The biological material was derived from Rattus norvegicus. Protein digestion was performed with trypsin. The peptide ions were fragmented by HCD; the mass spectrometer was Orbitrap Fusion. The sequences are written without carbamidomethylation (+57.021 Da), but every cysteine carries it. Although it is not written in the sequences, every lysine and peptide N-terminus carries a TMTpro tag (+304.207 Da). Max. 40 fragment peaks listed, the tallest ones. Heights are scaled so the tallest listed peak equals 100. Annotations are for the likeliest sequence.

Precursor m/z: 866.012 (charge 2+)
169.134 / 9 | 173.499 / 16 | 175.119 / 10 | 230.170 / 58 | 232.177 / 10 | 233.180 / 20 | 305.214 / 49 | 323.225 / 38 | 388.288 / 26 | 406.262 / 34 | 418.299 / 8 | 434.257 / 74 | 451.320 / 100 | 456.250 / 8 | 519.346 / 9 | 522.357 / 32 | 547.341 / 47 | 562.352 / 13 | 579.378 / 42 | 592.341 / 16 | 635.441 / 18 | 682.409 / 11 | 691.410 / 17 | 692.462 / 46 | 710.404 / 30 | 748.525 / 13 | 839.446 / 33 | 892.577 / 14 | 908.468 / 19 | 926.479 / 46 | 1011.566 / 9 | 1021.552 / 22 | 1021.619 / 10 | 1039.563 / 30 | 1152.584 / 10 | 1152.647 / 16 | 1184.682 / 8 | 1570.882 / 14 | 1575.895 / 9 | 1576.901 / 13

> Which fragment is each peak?
305.214 [cleaved tag] | 406.262 [a1] | 434.257 [b1] | 451.320 [y1] | 519.346 [a2] | 547.341 [b2] | 562.352 [y2-17] | 579.378 [y2] | 682.409 [a3] | 692.462 [y3] | 710.404 [b3] | 839.446 [b4] | 892.577 [y5] | 908.468 [b5-18] | 926.479 [b5] | 1011.566 [a6] | 1021.552 [b6-18] | 1021.619 [y6] | 1039.563 [b6] | 1152.647 [b7] | 1184.682 [y7]

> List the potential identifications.
ELYESILQK - almost certain

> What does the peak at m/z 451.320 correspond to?
The peak at m/z 451.320 is y1: the last residue (K), charge 1+.

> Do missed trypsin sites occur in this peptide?
No missed cleavages.